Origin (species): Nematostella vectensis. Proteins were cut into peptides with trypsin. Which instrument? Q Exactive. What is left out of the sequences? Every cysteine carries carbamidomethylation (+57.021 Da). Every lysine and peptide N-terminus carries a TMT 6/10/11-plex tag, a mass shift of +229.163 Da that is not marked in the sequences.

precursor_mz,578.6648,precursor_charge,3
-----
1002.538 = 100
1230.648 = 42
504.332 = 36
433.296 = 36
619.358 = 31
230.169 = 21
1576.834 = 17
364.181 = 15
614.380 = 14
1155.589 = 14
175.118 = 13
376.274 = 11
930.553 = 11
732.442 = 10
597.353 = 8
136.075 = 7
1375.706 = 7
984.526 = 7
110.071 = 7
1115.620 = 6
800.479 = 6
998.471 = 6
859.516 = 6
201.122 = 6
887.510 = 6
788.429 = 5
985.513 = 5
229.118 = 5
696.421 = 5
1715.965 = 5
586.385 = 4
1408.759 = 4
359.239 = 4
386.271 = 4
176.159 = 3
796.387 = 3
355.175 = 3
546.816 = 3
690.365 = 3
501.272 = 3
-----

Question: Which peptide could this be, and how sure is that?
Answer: RVEVSSDLDAGK (confidence 0.99)

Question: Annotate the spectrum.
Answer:
* 376.274 = y1
* 433.296 = y2
* 504.332 = y3
* 619.358 = y4
* 732.442 = y5
* 386.271 = b1
* 614.380 = b3
* 800.479 = b5
* 887.510 = b6
* 1002.538 = b7
* 1115.620 = b8
* 1230.648 = b9
* 597.353 = b3-NH3
* 696.421 = b4-NH3
* 984.526 = b7-H2O
* 985.513 = b7-NH3
* 586.385 = a3
* 859.516 = a6
* 201.122 = int(VE-CO)
* 229.118 = int(VE)
* 230.169 = intact tag

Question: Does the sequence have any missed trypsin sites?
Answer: 1 skipped, after R1.